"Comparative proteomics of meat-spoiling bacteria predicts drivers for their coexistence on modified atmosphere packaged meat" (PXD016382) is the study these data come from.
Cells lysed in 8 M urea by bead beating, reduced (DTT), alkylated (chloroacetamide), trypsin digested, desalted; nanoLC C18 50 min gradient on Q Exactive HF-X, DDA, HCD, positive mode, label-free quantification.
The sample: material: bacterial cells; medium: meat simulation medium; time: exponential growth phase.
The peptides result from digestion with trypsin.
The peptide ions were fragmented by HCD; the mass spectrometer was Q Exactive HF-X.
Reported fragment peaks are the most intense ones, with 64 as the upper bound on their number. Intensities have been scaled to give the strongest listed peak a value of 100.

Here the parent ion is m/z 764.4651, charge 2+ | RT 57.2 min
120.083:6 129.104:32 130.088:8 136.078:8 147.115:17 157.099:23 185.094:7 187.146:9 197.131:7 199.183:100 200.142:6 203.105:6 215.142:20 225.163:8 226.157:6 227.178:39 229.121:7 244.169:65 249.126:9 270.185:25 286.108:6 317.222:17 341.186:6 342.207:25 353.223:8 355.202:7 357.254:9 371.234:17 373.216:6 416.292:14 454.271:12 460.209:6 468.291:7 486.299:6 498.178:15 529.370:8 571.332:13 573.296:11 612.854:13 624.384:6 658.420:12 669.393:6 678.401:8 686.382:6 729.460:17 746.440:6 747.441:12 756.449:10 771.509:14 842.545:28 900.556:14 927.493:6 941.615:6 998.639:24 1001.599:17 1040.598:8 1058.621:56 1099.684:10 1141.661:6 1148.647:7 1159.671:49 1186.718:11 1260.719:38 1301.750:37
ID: IIDSTGVLSLTAIPK, 99%
Modified residues: none; Monoisotopic mass: 1526.8920 Da; Intensity explained: 43%; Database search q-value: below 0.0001; Source protein: Dihydrolipoyl dehydrogenase (lpdA, A0AB35G0N3); Neutral mass: 1526.916 Da; Residues the ladder does not order: S9-A12
Peak annotations:
120.083 6 unassigned
129.104 32 y1-18
130.088 8 y1-17
136.078 8 unassigned
147.115 17 y1
157.099 23 unassigned
185.094 7 unassigned
187.146 9 unassigned
197.131 7 unassigned
199.183 100 a2
200.142 6 unassigned
203.105 6 unassigned
215.142 20 unassigned
225.163 8 unassigned
226.157 6 y2-18
227.178 39 b2
229.121 7 unassigned
244.169 65 y2
249.126 9 unassigned
270.185 25 unassigned
286.108 6 unassigned
317.222 17 unassigned
341.186 6 unassigned
342.207 25 b3
353.223 8 unassigned
355.202 7 unassigned
357.254 9 y3
371.234 17 unassigned
373.216 6 internal SLTA
416.292 14 unassigned
454.271 12 unassigned
460.209 6 unassigned
468.291 7 unassigned
486.299 6 unassigned
498.178 15 unassigned
529.370 8 unassigned
571.332 13 unassigned
573.296 11 unassigned
612.854 13 unassigned
624.384 6 unassigned
658.420 12 unassigned
669.393 6 unassigned
678.401 8 unassigned
686.382 6 b7
729.460 17 y7
746.440 6 unassigned
747.441 12 unassigned
756.449 10 unassigned
771.509 14 unassigned
842.545 28 y8
900.556 14 unassigned
927.493 6 unassigned
941.615 6 y9
998.639 24 y10
1001.599 17 unassigned
1040.598 8 unassigned
1058.621 56 unassigned
1099.684 10 y11
1141.661 6 unassigned
1148.647 7 unassigned
1159.671 49 unassigned
1186.718 11 y12
1260.719 38 unassigned
1301.750 37 y13
Likely co-fragmented peptide: GVLTTGTEIEIVGLK, 2+, precursor 765.45. Ions: b2 157.10, b3 270.19, y3 317.22, b4 371.23, y4 416.29, y6 658.42, y7 771.51, y8 900.56, y9 1001.60, y10 1058.62, y11 1159.67, y12 1260.72